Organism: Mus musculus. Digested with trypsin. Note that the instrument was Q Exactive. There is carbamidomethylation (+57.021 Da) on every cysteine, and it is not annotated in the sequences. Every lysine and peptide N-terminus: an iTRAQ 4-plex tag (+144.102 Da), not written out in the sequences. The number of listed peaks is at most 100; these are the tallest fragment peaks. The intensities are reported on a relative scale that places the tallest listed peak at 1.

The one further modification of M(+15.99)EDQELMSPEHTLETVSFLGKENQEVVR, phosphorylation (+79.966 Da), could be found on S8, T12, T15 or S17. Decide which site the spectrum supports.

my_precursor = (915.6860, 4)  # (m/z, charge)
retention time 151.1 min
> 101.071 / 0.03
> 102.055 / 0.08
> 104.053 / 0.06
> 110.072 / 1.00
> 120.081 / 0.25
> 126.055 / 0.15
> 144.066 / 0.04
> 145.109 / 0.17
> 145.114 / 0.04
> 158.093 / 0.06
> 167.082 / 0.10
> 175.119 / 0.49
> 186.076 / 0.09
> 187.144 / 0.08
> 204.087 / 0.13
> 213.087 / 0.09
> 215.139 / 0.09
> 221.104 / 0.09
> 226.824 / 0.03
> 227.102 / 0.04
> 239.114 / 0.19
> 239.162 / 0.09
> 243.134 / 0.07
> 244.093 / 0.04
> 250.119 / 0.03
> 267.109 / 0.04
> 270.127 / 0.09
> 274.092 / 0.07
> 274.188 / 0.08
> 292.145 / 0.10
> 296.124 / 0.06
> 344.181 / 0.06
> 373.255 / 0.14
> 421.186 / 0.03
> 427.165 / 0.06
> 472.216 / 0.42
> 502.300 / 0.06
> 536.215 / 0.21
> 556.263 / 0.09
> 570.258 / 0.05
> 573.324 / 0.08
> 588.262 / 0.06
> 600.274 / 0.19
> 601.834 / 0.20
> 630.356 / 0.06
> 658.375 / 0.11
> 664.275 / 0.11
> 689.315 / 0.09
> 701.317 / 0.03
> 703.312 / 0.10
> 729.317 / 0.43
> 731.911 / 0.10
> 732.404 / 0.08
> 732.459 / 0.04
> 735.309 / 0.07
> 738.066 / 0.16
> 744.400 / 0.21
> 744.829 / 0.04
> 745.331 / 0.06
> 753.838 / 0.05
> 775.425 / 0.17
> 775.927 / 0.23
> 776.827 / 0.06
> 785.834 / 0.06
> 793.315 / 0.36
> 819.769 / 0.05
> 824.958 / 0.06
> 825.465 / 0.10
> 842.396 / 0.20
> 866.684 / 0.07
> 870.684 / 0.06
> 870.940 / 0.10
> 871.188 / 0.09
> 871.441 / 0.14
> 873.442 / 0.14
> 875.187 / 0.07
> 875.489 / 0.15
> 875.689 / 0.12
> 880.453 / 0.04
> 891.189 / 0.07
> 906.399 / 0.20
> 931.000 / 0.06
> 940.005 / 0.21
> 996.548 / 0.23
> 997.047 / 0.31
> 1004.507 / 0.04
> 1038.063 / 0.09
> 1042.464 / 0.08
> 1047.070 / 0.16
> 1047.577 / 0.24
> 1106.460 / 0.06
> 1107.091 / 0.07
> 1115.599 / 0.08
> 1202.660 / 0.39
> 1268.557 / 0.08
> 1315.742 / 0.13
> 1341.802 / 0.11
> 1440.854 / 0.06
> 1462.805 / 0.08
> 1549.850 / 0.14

The modified site is S8, giving M(+15.99)EDQELMS(+79.97)PEHTLETVSFLGKENQEVVR. Supporting ion data: y17++ at 1047.070 and y18++ at 1115.599. Fit: S8, not T12. What is seen for y15++ at 940.005, y16++ at 996.548 and y17++ at 1047.070 fits S8 and does not fit T15. The ions y12++ at 775.425, y15++ at 940.005 and y16++ at 996.548 fit S8 and not S17.

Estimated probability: 0.99
Labelled peaks:
| m/z | ion |
|---|---|
| 101.071 | immonium Q |
| 102.055 | immonium E |
| 104.053 | immonium M |
| 110.072 | immonium H |
| 120.081 | immonium F |
| 145.109 | tag ion |
| 158.093 | y1-NH3 |
| 175.119 | y1 |
| 187.144 | int(TL-CO) |
| 215.139 | int(TL) |
| 221.104 | int(HT-H2O) |
| 227.102 | int(PE) |
| 239.114 | int(HT) |
| 243.134 | int(EL) |
| 244.093 | int(DQ) |
| 267.109 | int(EH) |
| 274.188 | y2 |
| 292.145 | b1 |
| 344.181 | int(TLE) |
| 373.255 | y3 |
| 421.186 | b2 |
| 472.216 | b3-CH4SO |
| 502.300 | y4 |
| 536.215 | b3 |
| 573.324 | y8++ |
| 600.274 | b4-CH4SO |
| 601.834 | y9++ |
| 630.356 | y5 |
| 658.375 | y10++ |
| 664.275 | b4 |
| 729.317 | b5-CH4SO |
| 731.911 | y11++ |
| 735.309 | b11-H3PO4++ |
| 744.400 | y6 |
| 775.425 | y12++ |
| 775.927 | y12++ 13C |
| 785.834 | b12-H3PO4++ |
| 793.315 | b5 |
| 824.958 | y13++ |
| 825.465 | y13++ 13C |
| 842.396 | b6-CH4SO |
| 873.442 | y7 |
| 875.489 | y14++ |
| 891.189 | p-H3PO4++++ |
| 906.399 | b6 |
| 931.000 | y15-H2O++ |
| 940.005 | y15++ |
| 996.548 | y16++ |
| 997.047 | y16++ 13C |
| 1038.063 | y17-H2O++ |
| 1047.070 | y17++ |
| 1047.577 | y17++ 13C |
| 1106.460 | b8-H3PO4 |
| 1107.091 | y18-NH3++ |
| 1115.599 | y18++ |
| 1202.660 | y9 |
| 1315.742 | y10 |
| 1462.805 | y11 |
| 1549.850 | y12 |